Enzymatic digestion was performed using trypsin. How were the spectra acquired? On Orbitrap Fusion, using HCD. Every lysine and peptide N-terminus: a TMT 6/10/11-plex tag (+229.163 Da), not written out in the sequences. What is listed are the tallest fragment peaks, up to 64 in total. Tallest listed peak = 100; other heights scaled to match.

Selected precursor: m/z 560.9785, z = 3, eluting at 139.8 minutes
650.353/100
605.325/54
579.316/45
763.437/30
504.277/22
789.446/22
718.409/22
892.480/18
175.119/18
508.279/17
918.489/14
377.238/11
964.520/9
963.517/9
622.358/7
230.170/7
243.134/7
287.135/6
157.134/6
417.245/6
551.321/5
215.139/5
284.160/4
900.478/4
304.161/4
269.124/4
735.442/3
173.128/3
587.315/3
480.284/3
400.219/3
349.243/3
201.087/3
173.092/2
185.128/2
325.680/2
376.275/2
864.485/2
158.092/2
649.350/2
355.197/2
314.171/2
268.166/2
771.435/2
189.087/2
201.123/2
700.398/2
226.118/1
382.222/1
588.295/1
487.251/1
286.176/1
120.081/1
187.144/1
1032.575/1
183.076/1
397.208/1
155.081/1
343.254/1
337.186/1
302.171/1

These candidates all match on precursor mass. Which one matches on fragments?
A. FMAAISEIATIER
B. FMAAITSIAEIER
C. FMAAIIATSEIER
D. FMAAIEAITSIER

The peptide is FMAAIEAITSIER (D). Matched b and y ions: 9 for A, 10 for B, 9 for C and 15 for D.

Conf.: very high, 99%
What each peak is: F immonium (120.081), internal AI-CO (157.134), y1-NH3 (158.092), internal EA-CO (173.092), internal SI-CO (173.128), y1 (175.119), internal EA-H2O (183.076), internal AI (185.128), internal IT-CO (187.144), internal TS (189.087), internal EA (201.087), internal SI (201.123), internal IT (215.139), cleaved tag (230.170), internal IE (243.134), internal AIT-H2O (268.166), internal ITS-H2O (284.160), internal AIT (286.176), y2-NH3 (287.135), internal ITS (302.171), y2 (304.161), internal AIE (314.171), a1 (349.243), b1 (377.238), y3-NH3 (400.219), y3 (417.245), a2 (480.284), y4-NH3 (487.251), y4 (504.277), b2 (508.279), a3 (551.321), b3 (579.316), y5-H2O (587.315), y5-NH3 (588.295), y5 (605.325), a4 (622.358), b4 (650.353), y6-H2O (700.398), y6 (718.409), a5 (735.442), b5 (763.437), y7-H2O (771.435), y7 (789.446), a6 (864.485), b6 (892.480), y8-H2O (900.478), y8 (918.489), b7 (963.517), b7+i (964.520)